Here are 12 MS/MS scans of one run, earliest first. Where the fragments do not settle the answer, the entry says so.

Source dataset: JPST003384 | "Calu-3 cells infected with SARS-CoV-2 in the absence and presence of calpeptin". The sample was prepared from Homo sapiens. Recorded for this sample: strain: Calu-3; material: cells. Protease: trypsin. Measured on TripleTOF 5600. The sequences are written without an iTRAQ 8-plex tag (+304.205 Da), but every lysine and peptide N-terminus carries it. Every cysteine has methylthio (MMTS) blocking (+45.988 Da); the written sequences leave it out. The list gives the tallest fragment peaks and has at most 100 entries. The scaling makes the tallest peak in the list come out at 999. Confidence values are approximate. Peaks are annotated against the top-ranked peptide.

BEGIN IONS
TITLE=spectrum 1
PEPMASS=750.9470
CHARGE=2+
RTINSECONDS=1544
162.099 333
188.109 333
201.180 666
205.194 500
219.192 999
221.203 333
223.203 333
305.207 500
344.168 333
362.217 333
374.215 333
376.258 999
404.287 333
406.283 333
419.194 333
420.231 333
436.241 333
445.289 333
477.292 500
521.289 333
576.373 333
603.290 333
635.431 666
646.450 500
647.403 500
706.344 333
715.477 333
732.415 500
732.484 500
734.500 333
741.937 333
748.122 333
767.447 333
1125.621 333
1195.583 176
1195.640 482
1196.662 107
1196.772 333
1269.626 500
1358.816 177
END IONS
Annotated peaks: 305.207: tag ion; 477.292: b2; 576.373: b3; 647.403: b4; 741.937: precursor-H2O^2; 767.447: y4; 1125.621: y8
Call: ATVASSTQK
Est. probability: 90%
Could also be: none
Modifications: only the fixed ones | Theoretical neutral mass: 1499.8769 Da | Precursor error: +1.7 ppm | Cleavages seen: 5 of 8

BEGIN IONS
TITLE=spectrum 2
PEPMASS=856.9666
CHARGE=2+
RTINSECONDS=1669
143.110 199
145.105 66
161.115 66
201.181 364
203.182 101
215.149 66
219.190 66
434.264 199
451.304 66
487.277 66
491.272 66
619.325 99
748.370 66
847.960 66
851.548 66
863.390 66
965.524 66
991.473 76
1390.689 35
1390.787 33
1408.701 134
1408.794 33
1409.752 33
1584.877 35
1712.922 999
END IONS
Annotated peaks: 434.264: b1; 491.272: b2; 619.325: b3; 748.370: b4; 847.960: precursor-H2O^2; 863.390: b5; 991.473: b6
Call: EGQEDQGLTK
Est. probability: 99%
Could also be: none
Modifications: only the fixed ones | Theoretical neutral mass: 1711.9202 Da | Precursor error: -0.9 ppm | Cleavages seen: 6 of 9

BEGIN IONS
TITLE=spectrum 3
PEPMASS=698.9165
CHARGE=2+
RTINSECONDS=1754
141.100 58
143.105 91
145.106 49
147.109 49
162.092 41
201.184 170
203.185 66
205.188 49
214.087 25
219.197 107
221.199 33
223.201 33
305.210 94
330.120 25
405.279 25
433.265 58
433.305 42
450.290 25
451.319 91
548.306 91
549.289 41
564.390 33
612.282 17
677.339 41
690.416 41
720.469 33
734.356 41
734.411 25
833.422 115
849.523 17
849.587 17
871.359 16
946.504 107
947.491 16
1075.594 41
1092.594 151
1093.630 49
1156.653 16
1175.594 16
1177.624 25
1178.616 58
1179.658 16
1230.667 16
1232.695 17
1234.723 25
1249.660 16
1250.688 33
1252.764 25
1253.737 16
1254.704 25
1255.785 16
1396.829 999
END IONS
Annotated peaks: 305.210: tag ion; 405.279: a1; 433.265: b1; 433.305: y1-H2O; 451.319: y1; 548.306: b2; 564.390: y2; 677.339: b3; 734.356: b4; 833.422: b5; 849.523: y5; 946.504: b6
Call: QDEGVLK
Est. probability: 99%
Could also be: none
Modifications: only the fixed ones | Theoretical neutral mass: 1395.8183 Da | Precursor error: +0.1 ppm | Cleavages seen: 6 of 6

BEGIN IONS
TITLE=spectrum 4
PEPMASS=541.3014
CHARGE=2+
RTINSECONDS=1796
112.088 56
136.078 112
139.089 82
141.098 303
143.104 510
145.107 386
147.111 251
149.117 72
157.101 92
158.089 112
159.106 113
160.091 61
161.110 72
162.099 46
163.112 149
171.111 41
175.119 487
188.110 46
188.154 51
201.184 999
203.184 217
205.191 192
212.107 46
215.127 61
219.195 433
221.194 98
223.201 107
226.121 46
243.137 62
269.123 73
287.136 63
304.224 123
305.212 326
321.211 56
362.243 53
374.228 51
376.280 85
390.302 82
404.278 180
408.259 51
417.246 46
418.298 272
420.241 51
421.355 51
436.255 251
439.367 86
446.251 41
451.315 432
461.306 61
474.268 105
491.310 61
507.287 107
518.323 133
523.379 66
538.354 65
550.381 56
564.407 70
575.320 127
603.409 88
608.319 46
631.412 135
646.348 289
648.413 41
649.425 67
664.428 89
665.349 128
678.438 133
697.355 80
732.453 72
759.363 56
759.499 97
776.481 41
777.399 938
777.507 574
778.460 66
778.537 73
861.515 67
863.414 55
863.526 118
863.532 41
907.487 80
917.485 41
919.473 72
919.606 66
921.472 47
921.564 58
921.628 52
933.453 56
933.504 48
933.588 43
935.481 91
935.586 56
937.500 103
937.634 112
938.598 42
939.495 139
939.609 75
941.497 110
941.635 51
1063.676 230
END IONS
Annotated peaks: 112.088: imm(R-NH3); 158.089: y1-NH3; 175.119: y1; 287.136: y2-NH3; 305.212: tag ion; 408.259: a1; 417.246: y3; 436.255: b1; 474.268: y4; 507.287: b2; 575.320: y5; 646.348: y6; 665.349: b4; 907.487: b6
Call: MATGLER
Est. probability: 90%
Could also be: none
Modifications: only the fixed ones | Theoretical neutral mass: 1080.5904 Da | Precursor error: -2.0 ppm | Cleavages seen: 5 of 6

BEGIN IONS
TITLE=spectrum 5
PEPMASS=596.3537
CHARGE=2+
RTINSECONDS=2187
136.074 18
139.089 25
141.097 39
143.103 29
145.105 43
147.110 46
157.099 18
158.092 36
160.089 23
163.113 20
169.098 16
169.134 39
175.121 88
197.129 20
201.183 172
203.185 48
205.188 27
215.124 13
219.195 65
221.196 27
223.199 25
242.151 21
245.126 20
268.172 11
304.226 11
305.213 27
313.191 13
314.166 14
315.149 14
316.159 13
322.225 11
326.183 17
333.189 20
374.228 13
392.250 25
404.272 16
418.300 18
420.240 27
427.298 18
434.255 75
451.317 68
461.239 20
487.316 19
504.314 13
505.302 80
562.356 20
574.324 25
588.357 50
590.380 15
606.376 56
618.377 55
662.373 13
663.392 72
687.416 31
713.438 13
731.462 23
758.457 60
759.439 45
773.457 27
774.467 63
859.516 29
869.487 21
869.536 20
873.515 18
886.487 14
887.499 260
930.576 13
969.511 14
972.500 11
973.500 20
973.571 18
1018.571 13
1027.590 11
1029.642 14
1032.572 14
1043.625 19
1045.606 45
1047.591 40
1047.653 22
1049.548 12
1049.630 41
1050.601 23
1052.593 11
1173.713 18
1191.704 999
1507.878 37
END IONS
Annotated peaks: 158.092: y1-NH3; 175.121: y1; 245.126: y2-NH3; 305.213: tag ion; 316.159: y3-NH3; 333.189: y3; 434.255: b1; 461.239: y4; 574.324: y5; 590.380: a3; 618.377: b3; 687.416: y6; 713.438: b4-H2O; 731.462: b4; 758.457: y7; 859.516: b5; 1191.704: precursor
Call: EALLQASR
Est. probability: 90%
Could also be: none
Modifications: only the fixed ones | Theoretical neutral mass: 1190.6926 Da | Precursor error: +0.2 ppm | Cleavages seen: 6 of 7

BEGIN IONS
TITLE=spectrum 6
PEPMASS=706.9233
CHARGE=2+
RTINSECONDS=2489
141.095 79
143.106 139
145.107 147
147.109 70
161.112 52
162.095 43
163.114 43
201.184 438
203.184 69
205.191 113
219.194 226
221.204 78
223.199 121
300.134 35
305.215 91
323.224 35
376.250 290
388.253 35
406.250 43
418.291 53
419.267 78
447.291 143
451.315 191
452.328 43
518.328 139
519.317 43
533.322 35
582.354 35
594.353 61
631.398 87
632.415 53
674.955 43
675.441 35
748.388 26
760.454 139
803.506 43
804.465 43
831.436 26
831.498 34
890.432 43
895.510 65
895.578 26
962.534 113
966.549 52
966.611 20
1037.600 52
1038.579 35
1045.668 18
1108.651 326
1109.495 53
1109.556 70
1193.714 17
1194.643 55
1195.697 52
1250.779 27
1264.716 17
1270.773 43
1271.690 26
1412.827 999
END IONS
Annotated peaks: 305.215: tag ion; 376.250: b1; 447.291: b2; 451.315: y1; 518.328: b3; 582.354: y2; 631.398: b4; 760.454: b5; 831.498: b6; 895.510: y5; 962.534: b7; 966.549: y6; 1037.600: y7
Call: AAALEAMK
Est. probability: 99%
Could also be: none
Modifications: only the fixed ones | Theoretical neutral mass: 1411.8318 Da | Precursor error: +0.1 ppm | Cleavages seen: 7 of 7

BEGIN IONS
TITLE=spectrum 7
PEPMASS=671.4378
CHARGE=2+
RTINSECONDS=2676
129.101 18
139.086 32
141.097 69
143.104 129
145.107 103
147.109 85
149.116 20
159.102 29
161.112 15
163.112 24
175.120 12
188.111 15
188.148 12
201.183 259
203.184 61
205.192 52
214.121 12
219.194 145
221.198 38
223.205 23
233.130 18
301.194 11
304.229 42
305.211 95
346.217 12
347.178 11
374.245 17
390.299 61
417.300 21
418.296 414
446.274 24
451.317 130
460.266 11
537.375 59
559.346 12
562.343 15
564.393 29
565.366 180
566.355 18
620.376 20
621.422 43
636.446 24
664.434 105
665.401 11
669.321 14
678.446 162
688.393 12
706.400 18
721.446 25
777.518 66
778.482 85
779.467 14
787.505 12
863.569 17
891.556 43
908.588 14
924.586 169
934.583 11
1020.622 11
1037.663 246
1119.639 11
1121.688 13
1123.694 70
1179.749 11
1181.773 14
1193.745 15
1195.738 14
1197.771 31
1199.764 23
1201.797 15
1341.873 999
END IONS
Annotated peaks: 305.211: tag ion; 390.299: a1; 418.296: b1; 451.317: y1; 537.375: a2; 564.393: y2; 565.366: b2; 621.422: y3; 636.446: a3; 664.434: b3; 678.446: y4; 721.446: b4; 777.518: y5; 778.482: b5; 863.569: a6; 891.556: b6; 924.586: y6; 1341.873: precursor
Call: IFVGGIK
Est. probability: 45%
Could also be: LFVGGIK 45%
Mass alone cannot separate the I and L versions.

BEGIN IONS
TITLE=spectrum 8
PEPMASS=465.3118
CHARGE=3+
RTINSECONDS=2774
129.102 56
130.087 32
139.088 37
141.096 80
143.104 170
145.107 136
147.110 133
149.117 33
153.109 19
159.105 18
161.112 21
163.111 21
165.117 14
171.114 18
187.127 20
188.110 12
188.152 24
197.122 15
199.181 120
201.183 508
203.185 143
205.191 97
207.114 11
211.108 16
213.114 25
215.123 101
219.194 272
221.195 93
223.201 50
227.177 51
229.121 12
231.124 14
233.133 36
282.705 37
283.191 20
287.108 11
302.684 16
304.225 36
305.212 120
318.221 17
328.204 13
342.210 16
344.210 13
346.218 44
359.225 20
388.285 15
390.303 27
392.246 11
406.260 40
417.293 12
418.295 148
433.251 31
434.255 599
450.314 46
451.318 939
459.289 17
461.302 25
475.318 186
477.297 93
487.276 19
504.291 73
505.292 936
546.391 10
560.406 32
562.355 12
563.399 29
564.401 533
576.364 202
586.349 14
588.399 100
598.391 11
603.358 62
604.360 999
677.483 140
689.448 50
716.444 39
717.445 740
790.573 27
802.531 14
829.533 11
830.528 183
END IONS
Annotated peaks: 171.114: int. AV; 199.181: int. LL-CO; 227.177: int. LL; 282.705: y2^2; 305.212: tag ion; 406.260: a1; 434.255: b1; 451.318: y1; 477.297: a2; 505.292: b2; 546.391: y2-H2O; 564.401: y2; 576.364: a3; 586.349: b3-H2O; 604.360: b3; 677.483: y3; 689.448: a4; 717.445: b4; 790.573: y4; 802.531: a5; 830.528: b5
Call: EAVLLLK
Est. probability: 99%
Could also be: none
Modifications: only the fixed ones | Theoretical neutral mass: 1392.9166 Da | Precursor error: -2.1 ppm | Cleavages seen: 6 of 6

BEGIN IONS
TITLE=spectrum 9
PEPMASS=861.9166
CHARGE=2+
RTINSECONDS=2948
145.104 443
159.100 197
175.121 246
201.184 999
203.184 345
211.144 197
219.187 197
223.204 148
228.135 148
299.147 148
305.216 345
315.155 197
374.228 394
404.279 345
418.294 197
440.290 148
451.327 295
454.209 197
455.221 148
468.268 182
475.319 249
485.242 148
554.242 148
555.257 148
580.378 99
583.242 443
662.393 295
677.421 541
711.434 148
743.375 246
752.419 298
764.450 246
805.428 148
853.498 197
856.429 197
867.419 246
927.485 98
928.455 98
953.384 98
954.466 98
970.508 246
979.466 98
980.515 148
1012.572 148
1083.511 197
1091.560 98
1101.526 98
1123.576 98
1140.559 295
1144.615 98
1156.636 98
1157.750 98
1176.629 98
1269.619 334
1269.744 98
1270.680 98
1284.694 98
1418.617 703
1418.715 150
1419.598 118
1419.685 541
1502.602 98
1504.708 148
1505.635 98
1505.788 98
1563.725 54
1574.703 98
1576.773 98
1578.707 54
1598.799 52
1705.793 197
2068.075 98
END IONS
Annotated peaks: 175.121: y1; 454.209: b1; 485.242: y3; 555.257: a2; 583.242: b2; 856.429: y7; 1140.559: y10; 1269.619: y11
Call: CEGINISGNFYR
Est. probability: 90%
Could also be: none
Modifications: only the fixed ones | Theoretical neutral mass: 1721.8172 Da | Precursor error: +0.8 ppm | Cleavages seen: 5 of 11

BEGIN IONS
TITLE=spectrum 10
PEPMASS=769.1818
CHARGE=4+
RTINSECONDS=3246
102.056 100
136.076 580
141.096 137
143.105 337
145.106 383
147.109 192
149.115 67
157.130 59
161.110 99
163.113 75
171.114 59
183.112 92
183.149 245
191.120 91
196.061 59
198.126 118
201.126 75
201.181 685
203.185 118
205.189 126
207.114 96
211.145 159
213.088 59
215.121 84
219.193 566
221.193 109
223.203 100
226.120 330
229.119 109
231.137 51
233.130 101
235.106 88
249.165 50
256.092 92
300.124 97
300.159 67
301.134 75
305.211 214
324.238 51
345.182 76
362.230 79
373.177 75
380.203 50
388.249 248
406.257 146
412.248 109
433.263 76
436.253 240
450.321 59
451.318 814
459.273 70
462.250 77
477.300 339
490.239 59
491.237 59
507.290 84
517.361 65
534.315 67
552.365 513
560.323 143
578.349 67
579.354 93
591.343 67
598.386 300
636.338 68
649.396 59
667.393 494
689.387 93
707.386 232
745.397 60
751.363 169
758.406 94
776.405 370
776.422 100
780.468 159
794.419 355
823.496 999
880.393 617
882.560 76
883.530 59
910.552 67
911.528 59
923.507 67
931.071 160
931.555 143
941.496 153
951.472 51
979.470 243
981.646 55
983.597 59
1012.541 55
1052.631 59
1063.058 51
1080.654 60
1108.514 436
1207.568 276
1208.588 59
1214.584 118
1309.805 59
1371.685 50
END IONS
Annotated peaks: 102.056: imm(E); 136.076: imm(Y); 305.211: tag ion; 406.257: b1; 451.318: y1; 477.300: b2; 552.365: y2; 578.349: b3; 667.393: y3; 689.387: b4-H2O; 707.386: b4; 776.405: b5-H2O; 780.468: y4; 794.419: b5; 941.496: b6; 1012.541: b7; 1214.584: b9
Call: TATESFASDPILYRPVAVALDTK
Est. probability: 99%
Could also be: none
Modifications: only the fixed ones | Theoretical neutral mass: 3072.6957 Da | Precursor error: +0.8 ppm | Cleavages seen: 12 of 22

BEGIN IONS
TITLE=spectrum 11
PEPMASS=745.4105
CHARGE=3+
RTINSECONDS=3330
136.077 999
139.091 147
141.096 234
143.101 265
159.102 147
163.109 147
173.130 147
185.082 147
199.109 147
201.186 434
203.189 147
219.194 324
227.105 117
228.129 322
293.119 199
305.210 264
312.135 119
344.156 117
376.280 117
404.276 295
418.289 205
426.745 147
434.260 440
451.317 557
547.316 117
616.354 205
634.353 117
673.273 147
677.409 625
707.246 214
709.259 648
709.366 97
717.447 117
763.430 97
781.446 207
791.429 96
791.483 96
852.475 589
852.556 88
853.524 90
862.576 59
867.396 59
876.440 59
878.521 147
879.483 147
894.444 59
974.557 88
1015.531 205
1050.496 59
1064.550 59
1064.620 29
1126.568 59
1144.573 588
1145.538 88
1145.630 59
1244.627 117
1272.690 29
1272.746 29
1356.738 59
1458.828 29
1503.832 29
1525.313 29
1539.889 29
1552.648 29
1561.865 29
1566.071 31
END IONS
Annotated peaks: 136.077: imm(Y); 305.210: tag ion; 434.260: b1; 451.317: y1; 616.354: b3-H2O; 677.409: y3; 763.430: b4-H2O; 781.446: b4; 852.475: b5; 974.557: y6-NH3; 1015.531: b6; 1126.568: b7-H2O; 1144.573: b7; 1356.738: b9
Call: EISFAYEVLSNPEK
Est. probability: 99%
Could also be: none
Modifications: only the fixed ones | Theoretical neutral mass: 2233.2092 Da | Precursor error: +0.2 ppm | Cleavages seen: 8 of 13

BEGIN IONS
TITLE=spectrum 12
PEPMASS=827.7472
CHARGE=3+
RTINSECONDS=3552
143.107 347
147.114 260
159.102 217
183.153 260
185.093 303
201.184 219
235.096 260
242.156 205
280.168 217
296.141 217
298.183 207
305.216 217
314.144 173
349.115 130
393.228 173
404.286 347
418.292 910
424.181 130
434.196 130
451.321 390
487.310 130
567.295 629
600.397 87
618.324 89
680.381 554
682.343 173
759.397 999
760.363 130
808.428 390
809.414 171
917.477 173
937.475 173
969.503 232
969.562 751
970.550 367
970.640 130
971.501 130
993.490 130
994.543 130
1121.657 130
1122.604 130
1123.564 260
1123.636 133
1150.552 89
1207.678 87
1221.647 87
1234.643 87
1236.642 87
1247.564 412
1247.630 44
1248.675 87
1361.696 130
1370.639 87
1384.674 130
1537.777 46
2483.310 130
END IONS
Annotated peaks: 314.144: int. QQG; 418.292: b1; 567.295: b2; 680.381: b3; 759.397: y7; 808.428: b4; 993.490: b6; 1234.643: b8; 1247.564: y11
Call: LCLQQGQLCEPLPSLAESR
Est. probability: 90%
Could also be: none
Modifications: only the fixed ones | Theoretical neutral mass: 2480.2202 Da | Precursor error: -0.2 ppm | Cleavages seen: 7 of 18